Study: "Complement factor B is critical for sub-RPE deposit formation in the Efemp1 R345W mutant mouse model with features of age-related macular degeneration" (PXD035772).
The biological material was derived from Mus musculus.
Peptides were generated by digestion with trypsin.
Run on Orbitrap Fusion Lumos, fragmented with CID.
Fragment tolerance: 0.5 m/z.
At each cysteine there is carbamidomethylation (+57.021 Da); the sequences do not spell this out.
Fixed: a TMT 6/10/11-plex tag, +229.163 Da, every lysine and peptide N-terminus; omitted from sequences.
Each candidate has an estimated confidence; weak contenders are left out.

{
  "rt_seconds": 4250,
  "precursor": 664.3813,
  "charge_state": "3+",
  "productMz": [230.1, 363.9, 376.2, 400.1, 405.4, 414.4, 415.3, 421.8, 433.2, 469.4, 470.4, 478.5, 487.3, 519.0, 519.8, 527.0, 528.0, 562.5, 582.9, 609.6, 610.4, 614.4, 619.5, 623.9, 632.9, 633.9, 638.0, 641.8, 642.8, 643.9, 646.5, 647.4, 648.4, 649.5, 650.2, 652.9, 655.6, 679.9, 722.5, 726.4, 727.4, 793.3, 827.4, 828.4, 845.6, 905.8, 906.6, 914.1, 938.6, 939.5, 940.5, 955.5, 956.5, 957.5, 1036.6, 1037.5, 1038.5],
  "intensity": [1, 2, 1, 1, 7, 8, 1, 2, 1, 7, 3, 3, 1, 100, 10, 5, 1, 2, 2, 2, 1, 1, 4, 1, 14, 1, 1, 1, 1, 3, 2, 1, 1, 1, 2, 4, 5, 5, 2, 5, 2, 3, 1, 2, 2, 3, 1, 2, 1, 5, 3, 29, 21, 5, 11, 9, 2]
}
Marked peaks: y_8 (939.5) | y_9 +P (1036.6) | y_9(2+) (519.0) | y_10(2+) +Q (582.9) | b_6 (726.4) | b_7(2+) +T (414.4) | b_8 +Q (955.5) | y_8 13C (940.5) | b_8 13C (956.5) | y_9 13C (1037.5)
Interpretation: AVSPAATQPPPPSGAGK [confident]
Molecular formula: C83[13C]8H149N21[15N]2O26
Calculated mass: 1990.1253 Da
Mass error: -1.6 ppm
Bonds covered: 4 of 16
Precursor neutral mass: 1990.122 Da
Order not fixed by the main ion series: A1-A6, P10-K17